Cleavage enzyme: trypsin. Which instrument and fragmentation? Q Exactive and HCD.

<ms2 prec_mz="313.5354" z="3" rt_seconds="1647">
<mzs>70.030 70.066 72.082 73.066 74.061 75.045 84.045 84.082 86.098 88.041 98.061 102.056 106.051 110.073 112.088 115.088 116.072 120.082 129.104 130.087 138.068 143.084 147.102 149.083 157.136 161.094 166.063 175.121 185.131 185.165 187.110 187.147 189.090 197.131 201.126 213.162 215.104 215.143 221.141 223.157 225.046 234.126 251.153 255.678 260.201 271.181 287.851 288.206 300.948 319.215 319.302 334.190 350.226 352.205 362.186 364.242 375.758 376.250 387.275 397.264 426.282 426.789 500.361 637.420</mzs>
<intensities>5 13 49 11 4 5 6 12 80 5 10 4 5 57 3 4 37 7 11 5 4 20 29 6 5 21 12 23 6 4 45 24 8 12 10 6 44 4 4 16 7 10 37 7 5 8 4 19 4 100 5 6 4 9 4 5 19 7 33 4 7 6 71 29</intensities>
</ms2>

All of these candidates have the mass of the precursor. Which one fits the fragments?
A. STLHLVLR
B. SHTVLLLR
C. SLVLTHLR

Best fit: A
The counts of b and y ions that match are 9 for A, 3 for B and 4 for C.

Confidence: 99%
Peak identities: 175.121 y1, 288.206 y2, 387.275 y3, 500.361 y4, 637.420 y5, 319.215 y5^2, 375.758 y6^2, 426.282 y7^2, 189.090 b2, 271.181 y2-NH3, 161.094 a2, 185.165 int(LV-CO), 187.147 int(TL-CO), 197.131 int(TL-H2O), 213.162 int(LV), 215.143 int(TL), 223.157 int(LH-CO), 251.153 int(LH), 334.190 int(TLH-H2O), 352.205 int(TLH), 72.082 immonium V, 74.061 immonium T, 86.098 immonium L/I, 110.073 immonium H, 112.088 immonium R-NH3